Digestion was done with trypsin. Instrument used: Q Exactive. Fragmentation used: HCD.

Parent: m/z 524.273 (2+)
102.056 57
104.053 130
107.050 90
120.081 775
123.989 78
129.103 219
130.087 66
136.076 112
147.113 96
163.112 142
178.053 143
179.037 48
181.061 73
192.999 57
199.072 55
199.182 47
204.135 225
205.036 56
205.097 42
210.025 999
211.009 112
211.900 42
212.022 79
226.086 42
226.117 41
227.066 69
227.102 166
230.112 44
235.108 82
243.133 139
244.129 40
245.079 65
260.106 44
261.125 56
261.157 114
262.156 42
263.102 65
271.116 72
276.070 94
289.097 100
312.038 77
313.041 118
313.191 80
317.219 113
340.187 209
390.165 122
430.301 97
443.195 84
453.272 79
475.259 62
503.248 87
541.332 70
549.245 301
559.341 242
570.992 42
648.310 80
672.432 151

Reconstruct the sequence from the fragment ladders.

The precursor, m/z 524.273 with charge state 2+, has neutral mass 1046.531 Da.

The y ions, taken from the C-terminus, build up from water plus a proton (19.018):
y1 147.113: +128.095 = K
y2 204.135: +57.022 = G
y3 317.219: +113.084 = L/I
y4 430.301: +113.082 = L/I
y5 559.341: +129.040 = E
y6 672.432: +113.091 = L/I
Gap between the last y ion and the whole peptide (MH+): 375.11 = an unresolved gap

Partial sequence: [375.11 Da]LELLGK. I and L are not distinguished.

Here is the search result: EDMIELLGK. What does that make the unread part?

375.11 = EDM (calculated 375.110)
The peptide's calculated mass is 1046.532 Da.

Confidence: 99%
Peak labels:
102.056  a1
104.053  imm(M)
129.103  y1-H2O
130.087  y1-NH3
147.113  y1
204.135  y2
227.066  b2-H2O
245.079  b2
317.219  y3
430.301  y4
541.332  y5-H2O
559.341  y5
672.432  y6